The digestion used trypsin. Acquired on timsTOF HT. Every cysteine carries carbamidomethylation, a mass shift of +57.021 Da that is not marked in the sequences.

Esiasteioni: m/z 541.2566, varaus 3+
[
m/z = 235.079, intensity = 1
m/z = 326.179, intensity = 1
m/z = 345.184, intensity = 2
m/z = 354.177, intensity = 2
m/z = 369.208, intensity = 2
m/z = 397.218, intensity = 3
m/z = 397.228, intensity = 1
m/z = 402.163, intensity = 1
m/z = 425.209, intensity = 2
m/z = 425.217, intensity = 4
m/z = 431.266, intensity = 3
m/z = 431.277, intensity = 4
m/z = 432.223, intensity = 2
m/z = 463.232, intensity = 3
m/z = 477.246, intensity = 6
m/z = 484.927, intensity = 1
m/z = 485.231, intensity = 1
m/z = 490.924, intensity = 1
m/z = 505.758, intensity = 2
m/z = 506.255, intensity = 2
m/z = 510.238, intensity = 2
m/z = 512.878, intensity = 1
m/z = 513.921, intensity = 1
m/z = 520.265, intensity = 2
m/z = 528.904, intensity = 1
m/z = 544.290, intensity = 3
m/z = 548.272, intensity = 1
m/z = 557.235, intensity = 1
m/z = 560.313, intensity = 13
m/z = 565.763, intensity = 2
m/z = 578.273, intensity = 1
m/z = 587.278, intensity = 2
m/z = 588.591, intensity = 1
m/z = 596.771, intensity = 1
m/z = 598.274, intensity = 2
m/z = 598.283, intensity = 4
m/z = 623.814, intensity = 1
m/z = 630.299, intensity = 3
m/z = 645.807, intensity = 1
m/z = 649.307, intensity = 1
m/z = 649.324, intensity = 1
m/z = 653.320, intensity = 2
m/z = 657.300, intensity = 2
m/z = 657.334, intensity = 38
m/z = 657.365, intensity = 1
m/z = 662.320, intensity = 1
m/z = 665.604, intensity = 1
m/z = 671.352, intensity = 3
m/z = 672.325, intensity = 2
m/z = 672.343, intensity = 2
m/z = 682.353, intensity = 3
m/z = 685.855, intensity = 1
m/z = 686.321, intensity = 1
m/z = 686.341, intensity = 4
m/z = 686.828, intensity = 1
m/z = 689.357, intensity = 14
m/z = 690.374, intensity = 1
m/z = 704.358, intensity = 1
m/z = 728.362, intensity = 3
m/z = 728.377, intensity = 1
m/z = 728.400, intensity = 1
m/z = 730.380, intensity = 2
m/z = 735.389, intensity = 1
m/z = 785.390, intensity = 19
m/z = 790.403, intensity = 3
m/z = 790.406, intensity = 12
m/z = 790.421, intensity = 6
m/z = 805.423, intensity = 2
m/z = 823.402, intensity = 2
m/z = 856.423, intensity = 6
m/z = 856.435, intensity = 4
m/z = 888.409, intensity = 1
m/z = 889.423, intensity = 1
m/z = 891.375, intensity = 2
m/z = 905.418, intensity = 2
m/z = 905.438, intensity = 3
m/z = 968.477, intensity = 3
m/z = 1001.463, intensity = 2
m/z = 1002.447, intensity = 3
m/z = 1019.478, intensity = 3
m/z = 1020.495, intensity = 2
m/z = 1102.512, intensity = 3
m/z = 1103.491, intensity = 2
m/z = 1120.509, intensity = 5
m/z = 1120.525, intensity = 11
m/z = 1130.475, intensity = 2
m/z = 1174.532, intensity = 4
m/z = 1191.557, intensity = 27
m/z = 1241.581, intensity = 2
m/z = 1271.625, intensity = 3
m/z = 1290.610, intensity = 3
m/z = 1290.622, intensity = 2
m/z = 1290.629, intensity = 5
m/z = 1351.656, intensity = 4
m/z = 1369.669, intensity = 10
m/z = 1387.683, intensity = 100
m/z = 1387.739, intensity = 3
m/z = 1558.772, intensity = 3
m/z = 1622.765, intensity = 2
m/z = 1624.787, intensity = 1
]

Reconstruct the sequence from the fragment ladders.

The precursor ion (m/z 541.2566, charge 3+) has a neutral mass of 1620.748 Da.

y ladder (C-terminus first), start = water + proton (19.018):
y(n) 431.277: +412.259 = a stretch that the mass alone does not identify
y(n) 560.313: +129.036 = E
y(n) 689.357: +129.044 = E
y(n) 790.406: +101.049 = T
y(n) 905.438: +115.032 = D
y(n) 1019.478: +114.040 = N
y(n) 1120.525: +101.047 = T
y(n) 1191.557: +71.032 = A
y(n) 1290.629: +99.072 = V
y(n) 1387.683: +97.054 = P
Taking the last y ion from MH+ leaves 234.07 = a gap consistent with M(+15.99) + S

Together the steps give [234.07 Da]PVATNDTEE[412.259 Da], with each open stretch written as its mass.

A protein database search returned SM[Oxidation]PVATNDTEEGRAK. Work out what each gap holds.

The gap of 234.07 is SM[Oxidation], calculated 234.067.
The gap of 412.259 is GRAK, calculated 412.255.
Calculated mass 1620.741 Da; observed 1620.748 Da.

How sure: secure, 99%
Assignments: 1387.683: y13; 1191.557: y11; 689.357: y6; 560.313: y5; 790.406: y7; 1120.525: y10; 1369.669: y13-H2O; 1290.629: y12; 431.277: y4; 598.283: int(PVATND); 1174.532: y11-NH3; 1102.512: y10-H2O; 463.232: y13+++; 671.352: y6-H2O; 1002.447: y9-NH3; 1019.478: y9; 905.438: y8; 510.238: y9++; 1001.463: y9-H2O; 1103.491: y10-NH3; 672.325: y6-NH3; 587.278: y11-H2O++; 345.184: y6++; 235.079: b2; 402.163: int(ATND); 645.807: y12++; 888.409: y8-NH3